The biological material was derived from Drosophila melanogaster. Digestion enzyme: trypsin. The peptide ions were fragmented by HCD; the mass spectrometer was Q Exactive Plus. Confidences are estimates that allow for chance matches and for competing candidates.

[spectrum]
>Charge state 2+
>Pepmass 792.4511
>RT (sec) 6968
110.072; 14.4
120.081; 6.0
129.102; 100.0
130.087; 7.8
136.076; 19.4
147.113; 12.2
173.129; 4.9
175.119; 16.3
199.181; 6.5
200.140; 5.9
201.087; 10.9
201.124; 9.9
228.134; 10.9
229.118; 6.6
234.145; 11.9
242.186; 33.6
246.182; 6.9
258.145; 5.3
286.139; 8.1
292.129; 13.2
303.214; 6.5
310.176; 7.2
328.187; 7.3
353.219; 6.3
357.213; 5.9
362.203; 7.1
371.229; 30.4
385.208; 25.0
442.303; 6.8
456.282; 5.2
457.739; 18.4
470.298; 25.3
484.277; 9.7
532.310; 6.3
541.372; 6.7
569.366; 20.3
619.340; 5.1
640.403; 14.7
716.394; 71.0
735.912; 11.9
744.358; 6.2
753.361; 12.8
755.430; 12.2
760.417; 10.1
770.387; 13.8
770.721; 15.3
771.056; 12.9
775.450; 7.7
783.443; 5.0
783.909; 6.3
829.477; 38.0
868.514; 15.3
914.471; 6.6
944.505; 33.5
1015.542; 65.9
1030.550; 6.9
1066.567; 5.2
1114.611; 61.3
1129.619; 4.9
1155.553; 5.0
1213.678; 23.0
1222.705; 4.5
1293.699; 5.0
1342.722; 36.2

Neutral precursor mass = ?
1582.888 Da, found by subtracting 1.00728 from the m/z and multiplying the difference by 2.

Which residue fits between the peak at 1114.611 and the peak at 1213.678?
For a gap of 99.067, the match is valine (V), with residue mass 99.068.

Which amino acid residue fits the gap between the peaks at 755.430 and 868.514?
The gap equals 113.084 and corresponds to leucine or isoleucine (L/I), which has a residue mass of 113.084.

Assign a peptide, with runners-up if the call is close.
* LKEVVADLPSGLQSK (prob. 99%)

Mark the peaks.
y1-H2O = 129.102; y1-NH3 = 130.087; y1 = 147.113; internal EV-CO = 201.124; internal EV = 229.118; y2 = 234.145; b2 = 242.186; internal KE = 258.145; internal VAD = 286.139; internal EVV-H2O = 310.176; internal EVV = 328.187; b3-H2O = 353.219; internal KEV = 357.213; y3 = 362.203; b3 = 371.229; internal VVAD = 385.208; a4 = 442.303; internal KEVV = 456.282; b4 = 470.298; y5 = 532.310; a5 = 541.372; b5 = 569.366; y6 = 619.340; b6 = 640.403; y7 = 716.394; y14(2+) = 735.912; b7 = 755.430; parent-H2O(2+) = 783.443; y8 = 829.477; b8 = 868.514; y9 = 944.505; y10 = 1015.542; y11 = 1114.611; y12 = 1213.678; b12 = 1222.705; y13 = 1342.722

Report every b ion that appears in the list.
b2, b3, b4, b5, b6, b7, b8 and b12.

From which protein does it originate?
RE10805p (CG7627-RA, B3DN70), residues 1207 to 1221 (other genes whose proteins hold it: 2).

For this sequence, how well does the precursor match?
The error is -3.4 ppm, given a calculated m/z of 792.4538.